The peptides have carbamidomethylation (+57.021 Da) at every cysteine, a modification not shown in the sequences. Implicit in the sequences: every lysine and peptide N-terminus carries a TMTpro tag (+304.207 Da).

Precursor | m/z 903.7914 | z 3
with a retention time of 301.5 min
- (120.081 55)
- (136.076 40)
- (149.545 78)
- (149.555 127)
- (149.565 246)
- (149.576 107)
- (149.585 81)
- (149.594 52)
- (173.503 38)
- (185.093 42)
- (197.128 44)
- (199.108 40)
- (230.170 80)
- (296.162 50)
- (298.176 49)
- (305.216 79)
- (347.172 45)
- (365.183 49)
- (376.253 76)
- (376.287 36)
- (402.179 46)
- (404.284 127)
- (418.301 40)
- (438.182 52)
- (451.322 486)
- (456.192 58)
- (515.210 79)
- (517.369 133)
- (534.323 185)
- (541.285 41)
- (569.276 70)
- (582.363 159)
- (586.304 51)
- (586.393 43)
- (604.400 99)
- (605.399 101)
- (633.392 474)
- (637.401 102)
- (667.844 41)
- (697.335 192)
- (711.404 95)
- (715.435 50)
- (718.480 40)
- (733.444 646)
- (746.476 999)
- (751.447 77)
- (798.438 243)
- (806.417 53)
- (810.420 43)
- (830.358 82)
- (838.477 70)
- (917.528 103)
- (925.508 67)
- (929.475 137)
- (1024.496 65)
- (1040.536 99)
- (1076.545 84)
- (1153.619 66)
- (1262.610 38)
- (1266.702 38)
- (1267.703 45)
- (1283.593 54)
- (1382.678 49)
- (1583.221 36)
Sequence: VLSEPSSQDSLDAFMSEMK (0.99)
Error: -0.4 ppm
Explained intensity: 37%
Backbone bonds with an ion: 12 of 18
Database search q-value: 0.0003
Protein's organism: Mus musculus
Fragment assignments:
| m/z | ion |
|---|---|
| 120.081 | Imm-F |
| 305.216 | intact tag |
| 376.287 | a(1) |
| 404.284 | b(1) |
| 451.322 | y(1) |
| 515.210 | PSSQD internal |
| 517.369 | b(2) |
| 582.363 | y(2) |
| 586.393 | b(3)-H2O |
| 604.400 | b(3) |
| 711.404 | y(3) |
| 715.435 | b(4)-H2O |
| 733.444 | b(4) |
| 798.438 | y(4) |
| 917.528 | b(6) |
| 929.475 | y(5) |
| 1076.545 | y(6) |
| 1262.610 | y(8) |

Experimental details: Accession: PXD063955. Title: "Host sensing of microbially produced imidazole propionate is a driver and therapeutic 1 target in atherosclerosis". Sample organism: Mus musculus. The study tests whether the microbial metabolite imidazole propionate (ImP) drives atherosclerosis through the imidazoline-1 receptor in myeloid cells. Mouse bone marrow-derived macrophages and embryonic fibroblasts were treated in vitro with or without ImP (10 µM), with or without the receptor antagonist AGN192403, for 3 h, then analysed by proteomics and phosphoproteomics. Proteins were subjected to digestion with trypsin. The instrument was Orbitrap Fusion, and the fragmentation method was HCD.